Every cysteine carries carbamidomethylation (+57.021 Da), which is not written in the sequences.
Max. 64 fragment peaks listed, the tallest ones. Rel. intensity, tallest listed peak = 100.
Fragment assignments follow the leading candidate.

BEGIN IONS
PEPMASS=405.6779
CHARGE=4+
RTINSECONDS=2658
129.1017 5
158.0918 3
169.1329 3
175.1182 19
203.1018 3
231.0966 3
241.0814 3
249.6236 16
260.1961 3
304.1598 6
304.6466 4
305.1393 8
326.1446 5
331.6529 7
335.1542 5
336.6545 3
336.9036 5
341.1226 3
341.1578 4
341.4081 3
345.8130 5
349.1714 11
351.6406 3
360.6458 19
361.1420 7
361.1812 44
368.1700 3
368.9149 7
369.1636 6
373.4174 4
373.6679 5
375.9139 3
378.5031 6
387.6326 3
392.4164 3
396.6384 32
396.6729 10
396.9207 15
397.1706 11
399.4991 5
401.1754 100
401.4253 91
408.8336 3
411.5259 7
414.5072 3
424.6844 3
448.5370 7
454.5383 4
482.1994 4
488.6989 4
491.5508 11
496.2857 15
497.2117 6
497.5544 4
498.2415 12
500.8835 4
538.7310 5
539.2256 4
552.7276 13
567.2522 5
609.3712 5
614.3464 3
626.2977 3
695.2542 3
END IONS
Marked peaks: 158.09 -> y1-NH3; 175.12 -> y1; 231.10 -> a2; 241.08 -> b2-H2O; 249.62 -> y4++; 304.16 -> y2; 304.65 -> y5-H2O++; 305.14 -> y5-NH3++; 341.16 -> y12++++; 341.41 -> y12++++ 13C; 349.17 -> y6++; 361.18 -> y3; 373.42 -> y13++++; 373.67 -> y13++++ 13C; 378.50 -> y10+++; 401.18 -> p-H2O++++; 401.43 -> p-NH3++++; 411.53 -> y11+++; 454.54 -> y12+++; 482.20 -> y8++; 497.55 -> y13+++; 498.24 -> y4; 567.25 -> y10++; 626.30 -> y5
Best match: EEEVGLDLAQHGER and a calcium ion in place of two protons (+37.947 Da), position not fixed by the fragments
Confidence: 0.90
Measured neutral mass: 1618.682 Da

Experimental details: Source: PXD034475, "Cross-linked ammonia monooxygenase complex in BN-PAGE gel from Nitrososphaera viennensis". Origin (species): Nitrososphaera viennensis EN76. The sample: strain: EN76; material: membrane protein complex (ammonia monooxygenase band); treatment: DSSO cross-linking; medium: freshwater medium with ammonium chloride and pyruvate, continuous culture; extract: DDM membrane extract, BN-PAGE band 7. Digest: trypsin. The measurements used Q Exactive HF as the mass spectrometer and HCD for fragmentation.